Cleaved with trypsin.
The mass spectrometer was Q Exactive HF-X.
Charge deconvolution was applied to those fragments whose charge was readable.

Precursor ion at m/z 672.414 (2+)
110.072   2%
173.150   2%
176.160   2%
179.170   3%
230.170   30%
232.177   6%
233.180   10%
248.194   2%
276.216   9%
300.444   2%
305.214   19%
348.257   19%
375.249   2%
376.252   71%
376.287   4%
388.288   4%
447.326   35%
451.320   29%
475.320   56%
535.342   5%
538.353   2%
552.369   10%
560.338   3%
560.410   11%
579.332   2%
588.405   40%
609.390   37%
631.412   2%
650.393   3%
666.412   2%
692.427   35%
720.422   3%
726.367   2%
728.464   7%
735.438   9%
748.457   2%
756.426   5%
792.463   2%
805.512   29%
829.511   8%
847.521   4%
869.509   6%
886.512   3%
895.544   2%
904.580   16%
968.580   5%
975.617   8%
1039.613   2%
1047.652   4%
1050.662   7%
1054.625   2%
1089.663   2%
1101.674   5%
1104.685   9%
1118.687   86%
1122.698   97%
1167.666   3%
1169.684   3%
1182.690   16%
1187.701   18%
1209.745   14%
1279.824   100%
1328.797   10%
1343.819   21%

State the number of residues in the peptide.
Peptide length = 7 residues.

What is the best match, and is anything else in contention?
[TMTpro]-AVLM[Oxidation]GTK[TMTpro]
ID confidence: confident

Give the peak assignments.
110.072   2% [n/a]
173.150   2% [n/a]
176.160   2% [n/a]
179.170   3% [n/a]
230.170   30% [n/a]
232.177   6% [n/a]
233.180   10% [n/a]
248.194   2% [n/a]
276.216   9% [n/a]
300.444   2% [n/a]
305.214   19% [tag ion]
348.257   19% [a1]
375.249   2% [n/a]
376.252   71% [b1]
376.287   4% [n/a]
388.288   4% [n/a]
447.326   35% [a2]
451.320   29% [y1]
475.320   56% [b2]
535.342   5% [y2-NH3]
538.353   2% [n/a]
552.369   10% [y2]
560.338   3% [n/a]
560.410   11% [a3]
579.332   2% [n/a]
588.405   40% [b3]
609.390   37% [y3]
631.412   2% [n/a]
650.393   3% [n/a]
666.412   2% [n/a]
692.427   35% [y4-CH4SO]
720.422   3% [n/a]
726.367   2% [n/a]
728.464   7% [b5-CH4SO]
735.438   9% [b4]
748.457   2% [n/a]
756.426   5% [y4]
792.463   2% [b5]
805.512   29% [y5-CH4SO]
829.511   8% [b6-CH4SO]
847.521   4% [n/a]
869.509   6% [y5]
886.512   3% [n/a]
895.544   2% [n/a]
904.580   16% [y6-CH4SO]
968.580   5% [y6]
975.617   8% [n/a]
1039.613   2% [n/a]
1047.652   4% [n/a]
1050.662   7% [n/a]
1054.625   2% [n/a]
1089.663   2% [n/a]
1101.674   5% [n/a]
1104.685   9% [n/a]
1118.687   86% [n/a]
1122.698   97% [n/a]
1167.666   3% [n/a]
1169.684   3% [n/a]
1182.690   16% [n/a]
1187.701   18% [n/a]
1209.745   14% [n/a]
1279.824   100% [n/a]
1328.797   10% [n/a]
1343.819   21% [precursor]